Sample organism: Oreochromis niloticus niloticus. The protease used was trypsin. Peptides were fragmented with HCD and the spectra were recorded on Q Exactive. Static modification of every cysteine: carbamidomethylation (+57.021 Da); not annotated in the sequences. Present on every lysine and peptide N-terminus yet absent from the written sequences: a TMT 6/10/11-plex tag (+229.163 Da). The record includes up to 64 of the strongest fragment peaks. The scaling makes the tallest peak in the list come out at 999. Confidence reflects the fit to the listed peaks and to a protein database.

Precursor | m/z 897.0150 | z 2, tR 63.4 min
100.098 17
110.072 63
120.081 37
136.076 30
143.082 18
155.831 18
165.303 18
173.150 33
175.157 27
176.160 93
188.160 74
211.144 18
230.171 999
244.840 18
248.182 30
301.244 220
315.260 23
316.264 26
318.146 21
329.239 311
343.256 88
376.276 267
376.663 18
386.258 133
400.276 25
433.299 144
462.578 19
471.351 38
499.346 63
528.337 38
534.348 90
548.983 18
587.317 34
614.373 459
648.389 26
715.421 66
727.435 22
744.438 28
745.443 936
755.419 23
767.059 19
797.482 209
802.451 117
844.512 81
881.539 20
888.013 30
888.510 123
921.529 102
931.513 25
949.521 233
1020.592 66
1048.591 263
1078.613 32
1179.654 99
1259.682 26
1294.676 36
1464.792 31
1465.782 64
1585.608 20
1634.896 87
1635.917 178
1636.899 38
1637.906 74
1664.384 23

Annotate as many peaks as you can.
230.17 tag ion, 745.44 y5+, 614.37 b4+, 329.24 b1+, 376.28 y1+, 1048.59 b8+, 949.52 b7+, 301.24 a1+, 433.30 y2+, 386.26 b2+, 888.51 parent-NH3++, 802.45 b6+, 921.53 a7+, 1179.65 y9+, 534.35 y3+, 844.51 y6+, 1020.59 a8+, 715.42 b5+, 499.35 b3+, 471.35 a3+, 120.08 imm. F, 1294.68 y10+, 1078.61 y8+, 1464.79 y12+, 888.01 parent-H2O++, 648.39 y4+, 1259.68 b10+, 931.51 b7-H2O+, 727.44 y5-H2O+

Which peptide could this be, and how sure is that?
{"VGLDTSFVPNTGK": "very strong, 99%"}